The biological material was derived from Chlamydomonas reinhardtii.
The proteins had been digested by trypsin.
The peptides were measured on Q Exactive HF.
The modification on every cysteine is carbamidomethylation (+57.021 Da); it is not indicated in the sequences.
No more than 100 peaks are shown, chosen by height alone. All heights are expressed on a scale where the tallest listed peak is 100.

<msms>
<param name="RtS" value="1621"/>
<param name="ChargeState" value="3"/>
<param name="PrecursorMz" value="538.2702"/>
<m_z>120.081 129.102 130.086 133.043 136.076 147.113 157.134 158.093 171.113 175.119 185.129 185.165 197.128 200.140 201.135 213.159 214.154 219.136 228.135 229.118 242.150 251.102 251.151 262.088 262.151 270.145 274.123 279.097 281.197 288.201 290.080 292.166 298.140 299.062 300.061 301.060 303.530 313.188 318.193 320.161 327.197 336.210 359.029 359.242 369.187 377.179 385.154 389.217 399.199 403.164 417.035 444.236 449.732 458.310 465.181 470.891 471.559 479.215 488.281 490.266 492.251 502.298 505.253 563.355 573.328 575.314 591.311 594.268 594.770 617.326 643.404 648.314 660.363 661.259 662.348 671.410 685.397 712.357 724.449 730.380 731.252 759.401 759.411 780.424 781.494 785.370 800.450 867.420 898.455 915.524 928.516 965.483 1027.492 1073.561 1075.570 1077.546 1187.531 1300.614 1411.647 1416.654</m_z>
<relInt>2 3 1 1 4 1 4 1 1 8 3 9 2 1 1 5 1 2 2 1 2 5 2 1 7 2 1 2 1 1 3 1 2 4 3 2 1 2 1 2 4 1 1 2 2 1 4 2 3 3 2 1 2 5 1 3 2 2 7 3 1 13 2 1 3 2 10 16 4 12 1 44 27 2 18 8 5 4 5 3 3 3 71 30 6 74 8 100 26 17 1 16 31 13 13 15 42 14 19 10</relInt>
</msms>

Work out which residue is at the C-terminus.
It is arginine (R).

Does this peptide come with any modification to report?
No, none to report.

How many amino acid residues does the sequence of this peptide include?
Its length is 13 residues.

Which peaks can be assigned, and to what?
- C(cam) immonium, 133.043
- a2+, 157.134
- y1-NH3+, 158.093
- y1+, 175.119
- b2+, 185.129
- y2+, 288.201
- b3+, 313.188
- y3+, 359.242
- int(LCE-H2O), 385.154
- int(LCE), 403.164
- y7++, 449.732
- y4+, 488.281
- y8-H2O++, 505.253
- y9++, 594.268
- y9++ 13C, 594.770
- y5+, 648.314
- y6+, 785.370
- y7+, 898.455
- b8+, 965.483
- y8+, 1027.492
- y9+, 1187.531
- y10+, 1300.614
- y11-NH3+, 1411.647

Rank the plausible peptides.
LAQLCELHCEALR (99%)

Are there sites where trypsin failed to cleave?
The peptide contains none.

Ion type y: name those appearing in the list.
y1, y2, y3, y4, y5, y6, y7, y8, y9 and y10.